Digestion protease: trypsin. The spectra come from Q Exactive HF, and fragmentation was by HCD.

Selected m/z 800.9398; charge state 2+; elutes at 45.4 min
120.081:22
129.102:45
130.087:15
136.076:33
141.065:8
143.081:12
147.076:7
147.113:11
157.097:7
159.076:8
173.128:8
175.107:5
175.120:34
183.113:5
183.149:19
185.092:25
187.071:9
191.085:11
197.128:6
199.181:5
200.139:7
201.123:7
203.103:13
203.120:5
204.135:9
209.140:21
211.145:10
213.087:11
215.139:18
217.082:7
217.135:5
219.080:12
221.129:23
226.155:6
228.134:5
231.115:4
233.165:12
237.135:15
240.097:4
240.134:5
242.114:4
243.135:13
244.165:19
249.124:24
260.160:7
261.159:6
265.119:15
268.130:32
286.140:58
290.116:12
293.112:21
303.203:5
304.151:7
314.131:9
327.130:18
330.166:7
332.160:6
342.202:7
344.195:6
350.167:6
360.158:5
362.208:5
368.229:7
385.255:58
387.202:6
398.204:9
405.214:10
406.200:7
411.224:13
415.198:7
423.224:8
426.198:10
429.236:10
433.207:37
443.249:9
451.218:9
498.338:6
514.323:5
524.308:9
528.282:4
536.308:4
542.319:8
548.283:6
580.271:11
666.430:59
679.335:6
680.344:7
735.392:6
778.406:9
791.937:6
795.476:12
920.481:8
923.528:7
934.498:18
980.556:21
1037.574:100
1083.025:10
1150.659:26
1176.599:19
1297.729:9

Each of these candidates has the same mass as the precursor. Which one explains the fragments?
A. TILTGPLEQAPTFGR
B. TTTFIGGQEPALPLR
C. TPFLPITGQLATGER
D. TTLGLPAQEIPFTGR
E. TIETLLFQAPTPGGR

Option: B; peptide: TTTFIGGQEPALPLR.

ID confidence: confident, 99%
Peak labels:
175.120 → y1
385.255 → y3
498.338 → y4
666.430 → y6
795.476 → y7
923.528 → y8
980.556 → y9
1037.574 → y10
1150.659 → y11
1297.729 → y12
203.103 → b2
304.151 → b3
451.218 → b4
368.229 → y3-NH3
185.092 → b2-H2O
286.140 → b3-H2O
433.207 → b4-H2O
175.107 → a2
423.224 → a4
791.937 → precursor-H2O++
228.134 → int. IGG
344.195 → int. TFI-H2O
362.208 → int. TFI
411.224 → int. EPAL
426.198 → int. QEPA
120.081 → immonium F